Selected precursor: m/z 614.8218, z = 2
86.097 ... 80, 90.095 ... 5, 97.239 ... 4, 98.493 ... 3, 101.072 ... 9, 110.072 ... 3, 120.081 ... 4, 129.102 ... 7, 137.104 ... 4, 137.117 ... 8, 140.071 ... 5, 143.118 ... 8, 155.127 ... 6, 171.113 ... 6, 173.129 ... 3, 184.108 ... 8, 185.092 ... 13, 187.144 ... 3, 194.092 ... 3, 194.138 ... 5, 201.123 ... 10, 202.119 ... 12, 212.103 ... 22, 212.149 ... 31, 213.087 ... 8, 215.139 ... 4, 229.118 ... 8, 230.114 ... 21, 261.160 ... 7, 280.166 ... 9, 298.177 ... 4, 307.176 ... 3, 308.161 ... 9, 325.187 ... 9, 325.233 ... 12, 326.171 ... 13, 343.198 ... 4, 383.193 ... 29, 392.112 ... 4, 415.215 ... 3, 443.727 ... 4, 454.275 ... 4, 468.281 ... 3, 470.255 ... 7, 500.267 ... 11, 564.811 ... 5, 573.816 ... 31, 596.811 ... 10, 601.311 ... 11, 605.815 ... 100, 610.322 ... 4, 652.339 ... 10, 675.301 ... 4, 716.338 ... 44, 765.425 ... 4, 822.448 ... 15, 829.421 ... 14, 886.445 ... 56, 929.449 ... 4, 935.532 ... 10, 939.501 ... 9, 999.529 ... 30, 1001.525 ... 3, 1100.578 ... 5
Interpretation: QTLGLDM[Oxidation]ELGK[Label:13C(6)15N(2)]
Confidence: very strong, 99%
Other candidates: -
Monoisotopic mass: 1227.6260 Da
Mass error: +2.4 ppm
Share of listed intensity explained: 79%
Bonds covered: 10 of 10
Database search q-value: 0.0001
From protein: T-complex protein 1 subunit beta (CCT2, Q9W392)
Protein positions: 474-484
Protein's organism: Drosophila melanogaster
Observed mass: 1227.629 Da
Peaks accounted for: Imm-L/I = 86.10 | a1 = 101.07 | y1-H2O = 137.12 | LG-CO internal = 143.12 | y1 = 155.13 | LG internal = 171.11 | TL-CO internal = 187.14 | y2-H2O = 194.14 | LD-CO internal = 201.12 | a2 = 202.12 | b2-H2O = 212.10 | y2 = 212.15 | b2-NH3 = 213.09 | TL internal = 215.14 | LD internal = 229.12 | b2 = 230.11 | b3-H2O = 325.19 | y3 = 325.23 | b3-NH3 = 326.17 | b3 = 343.20 | b4-NH3 = 383.19 | DM[Oxidation]E internal = 392.11 | y7^2 = 415.22 | y8^2 = 443.73 | y4 = 454.28 | y9^2 = 500.27 | y5 = 601.31 | parent-H2O^2 = 605.82 | b6-H2O = 610.32 | y6-CH4SO = 652.34 | y6 = 716.34 | y7-CH4SO = 765.43 | y8-CH4SO = 822.45 | y7 = 829.42 | y8 = 886.45 | y9-CH4SO = 935.53 | y9 = 999.53 | y10 = 1100.58

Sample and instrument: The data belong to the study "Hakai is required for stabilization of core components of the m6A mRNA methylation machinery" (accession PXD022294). Species: Drosophila melanogaster. Experimental condition: strain: S2R+; material: cells; silac mix: Hakai knockdown (heavy) vs lacZ control knockdown (light), forward. Cleavage enzyme: trypsin. These are HCD spectra acquired on Q Exactive Plus.